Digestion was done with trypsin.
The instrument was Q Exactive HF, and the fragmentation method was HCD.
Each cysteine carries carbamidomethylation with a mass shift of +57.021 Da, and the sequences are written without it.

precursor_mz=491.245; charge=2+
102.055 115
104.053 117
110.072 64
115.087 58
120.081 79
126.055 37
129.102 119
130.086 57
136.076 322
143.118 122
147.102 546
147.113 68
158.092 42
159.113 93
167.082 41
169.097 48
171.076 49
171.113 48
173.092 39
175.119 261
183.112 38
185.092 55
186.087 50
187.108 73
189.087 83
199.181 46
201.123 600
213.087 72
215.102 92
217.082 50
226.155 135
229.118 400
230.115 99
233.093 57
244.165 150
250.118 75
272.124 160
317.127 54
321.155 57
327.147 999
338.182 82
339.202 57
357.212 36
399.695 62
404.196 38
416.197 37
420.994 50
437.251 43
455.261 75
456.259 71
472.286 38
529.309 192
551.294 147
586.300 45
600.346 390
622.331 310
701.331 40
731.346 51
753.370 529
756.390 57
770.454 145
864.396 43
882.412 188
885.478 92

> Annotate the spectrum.
175.119 y1 +R, 338.182 y2 +Y, 437.251 y3 +V, 551.294 y4 +N, 622.331 y5 +A, 753.370 y6 +M, 882.412 y7 +E, 229.118 b2 +VE, 158.092 y1-NH3, 321.155 y2-NH3, 864.396 y7-H2O, 201.123 a2, 317.127 internal MAN, 416.197 internal MANV, 102.055 Imm-E, 104.053 Imm-M, 136.076 Imm-Y

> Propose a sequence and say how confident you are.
{"VEMANVYR": "firm"}

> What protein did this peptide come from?
AAA+ ATPase domain-containing protein (CHLRE_17g747247v5, A0A2K3CS49), residues 1072 to 1079.

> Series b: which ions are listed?
b2.

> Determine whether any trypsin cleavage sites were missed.
Count: 0.

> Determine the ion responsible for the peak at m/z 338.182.
The m/z 338.182 peak is y2, meaning the last 2 residues (YR), charge 1+.